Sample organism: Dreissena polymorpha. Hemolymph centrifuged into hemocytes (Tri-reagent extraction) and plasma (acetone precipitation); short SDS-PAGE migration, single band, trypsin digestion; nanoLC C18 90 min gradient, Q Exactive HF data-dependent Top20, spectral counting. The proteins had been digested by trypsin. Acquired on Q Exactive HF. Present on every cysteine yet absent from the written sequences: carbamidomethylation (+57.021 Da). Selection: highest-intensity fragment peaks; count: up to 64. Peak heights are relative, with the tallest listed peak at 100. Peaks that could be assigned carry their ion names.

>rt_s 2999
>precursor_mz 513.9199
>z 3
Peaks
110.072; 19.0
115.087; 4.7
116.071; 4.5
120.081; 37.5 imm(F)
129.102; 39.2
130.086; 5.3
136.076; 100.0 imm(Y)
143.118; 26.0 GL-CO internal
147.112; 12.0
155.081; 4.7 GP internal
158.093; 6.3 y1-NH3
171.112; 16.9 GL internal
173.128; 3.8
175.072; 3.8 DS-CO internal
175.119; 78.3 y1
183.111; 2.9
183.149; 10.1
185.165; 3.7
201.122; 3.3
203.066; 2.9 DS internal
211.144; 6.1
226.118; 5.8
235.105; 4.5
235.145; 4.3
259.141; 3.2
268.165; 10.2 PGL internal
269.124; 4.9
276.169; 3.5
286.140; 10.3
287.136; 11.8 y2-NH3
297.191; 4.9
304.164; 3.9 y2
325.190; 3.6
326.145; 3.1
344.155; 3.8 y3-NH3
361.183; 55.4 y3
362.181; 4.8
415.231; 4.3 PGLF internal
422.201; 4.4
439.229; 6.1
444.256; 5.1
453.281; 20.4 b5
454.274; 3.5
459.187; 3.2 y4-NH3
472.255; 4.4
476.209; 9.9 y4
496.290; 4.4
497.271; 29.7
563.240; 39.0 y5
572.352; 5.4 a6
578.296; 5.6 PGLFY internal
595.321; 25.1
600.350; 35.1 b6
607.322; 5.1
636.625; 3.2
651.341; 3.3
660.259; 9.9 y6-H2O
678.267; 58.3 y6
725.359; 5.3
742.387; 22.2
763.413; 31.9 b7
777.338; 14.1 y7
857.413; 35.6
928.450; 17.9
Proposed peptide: KGPGLFYVDSDGER
Confidence in the match: almost certain, 99%
Lower-ranked matches: n/a
Calculated monoisotopic mass: 1538.7365 Da
Precursor error: +0.9 ppm
Intensity explained: 64%
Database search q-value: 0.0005
Observed mass: 1538.738 Da
Stretches of unproven order: K1-L5